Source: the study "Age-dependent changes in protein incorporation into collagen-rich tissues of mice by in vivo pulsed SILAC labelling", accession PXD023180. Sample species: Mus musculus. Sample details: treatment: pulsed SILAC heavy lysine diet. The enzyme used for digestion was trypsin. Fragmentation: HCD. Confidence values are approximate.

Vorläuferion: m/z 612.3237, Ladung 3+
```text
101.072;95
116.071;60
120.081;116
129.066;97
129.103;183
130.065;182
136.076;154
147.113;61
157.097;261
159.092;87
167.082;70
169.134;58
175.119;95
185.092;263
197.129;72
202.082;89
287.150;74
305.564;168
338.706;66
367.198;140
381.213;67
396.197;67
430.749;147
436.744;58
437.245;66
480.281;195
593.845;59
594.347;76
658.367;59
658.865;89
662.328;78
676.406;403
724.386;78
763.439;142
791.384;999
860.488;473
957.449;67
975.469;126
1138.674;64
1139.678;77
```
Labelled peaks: 147.11 = y1+, 367.20 = y3+, 480.28 = y4+, 676.41 = y6+, 338.71 = y6++, 763.44 = y7+, 860.49 = y8+, 430.75 = y8++, 791.38 = b6+, 396.20 = b6++, 975.47 = b8+, 129.10 = y1-H2O+, 287.15 = b2-NH3+, 157.10 = internal-PS-CO, 167.08 = internal-PS-H2O, 169.13 = internal-PV-CO, 185.09 = internal-PS, 197.13 = internal-PV, 381.21 = internal-PSPV, 120.08 = F immonium, 136.08 = Y immonium, 159.09 = W immonium
Sequences that fit:
#1 FRVSWDPSPSPVLGYK | very likely
Modified residues: none
Molecular formula: C87H127N21O23
Calculated mass: 1833.9414 Da
Precursor mass error: +4.3 ppm
Cleavages seen: 7 of 15
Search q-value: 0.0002
Neutral mass: 1833.949 Da
Order not fixed by the main ion series: F1-D6, P7-S8, P11-V12, G14-Y15